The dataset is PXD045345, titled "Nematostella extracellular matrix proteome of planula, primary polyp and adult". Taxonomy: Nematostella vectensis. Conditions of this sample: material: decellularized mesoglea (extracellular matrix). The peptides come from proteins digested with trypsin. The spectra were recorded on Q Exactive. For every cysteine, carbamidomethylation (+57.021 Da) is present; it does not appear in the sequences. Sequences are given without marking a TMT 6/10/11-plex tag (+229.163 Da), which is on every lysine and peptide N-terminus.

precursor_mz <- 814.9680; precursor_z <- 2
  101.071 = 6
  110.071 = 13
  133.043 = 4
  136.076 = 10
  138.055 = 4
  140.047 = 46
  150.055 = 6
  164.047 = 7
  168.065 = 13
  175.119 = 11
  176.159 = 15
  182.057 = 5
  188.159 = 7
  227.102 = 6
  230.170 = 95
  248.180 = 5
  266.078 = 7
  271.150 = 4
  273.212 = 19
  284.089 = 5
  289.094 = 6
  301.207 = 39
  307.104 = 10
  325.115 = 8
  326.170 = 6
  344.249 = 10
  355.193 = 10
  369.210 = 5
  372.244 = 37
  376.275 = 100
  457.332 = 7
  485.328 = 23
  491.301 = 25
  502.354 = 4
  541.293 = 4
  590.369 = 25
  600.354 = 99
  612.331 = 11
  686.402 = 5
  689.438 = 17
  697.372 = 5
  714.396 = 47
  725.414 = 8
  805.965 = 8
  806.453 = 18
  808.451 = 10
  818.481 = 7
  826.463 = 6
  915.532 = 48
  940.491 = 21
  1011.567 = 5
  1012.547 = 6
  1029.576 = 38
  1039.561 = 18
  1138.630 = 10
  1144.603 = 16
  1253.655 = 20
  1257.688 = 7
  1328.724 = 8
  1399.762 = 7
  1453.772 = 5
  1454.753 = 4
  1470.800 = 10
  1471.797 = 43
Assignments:
  227.102 internal PE
  230.170 whole tag
  273.212 a1
  301.207 b1
  326.170 internal PEV
  344.249 a2
  372.244 b2
  376.275 y1
  457.332 a3
  485.328 b3
  491.301 y2
  590.369 y3
  600.354 b4
  686.402 a5
  689.438 y4
  697.372 b5-17
  714.396 b5
  805.965 precursor-18(2+)
  806.453 precursor-17(2+)
  818.481 y5
  915.532 y6
  940.491 b7
  1011.567 y7-18
  1012.547 y7-17
  1029.576 y7
  1039.561 b8
  1138.630 b9
  1144.603 y8
  1253.655 b10
  1257.688 y9
  1328.724 y10
Assignment: AALDNPEVVDK
Confidence: 99%
Modifications: only the fixed ones
Chemical formula: C66[13C]8H123N15[15N]2O23
Calculated monoisotopic mass: 1627.9187 Da
Organism: Nematostella vectensis
Order taken from the database: none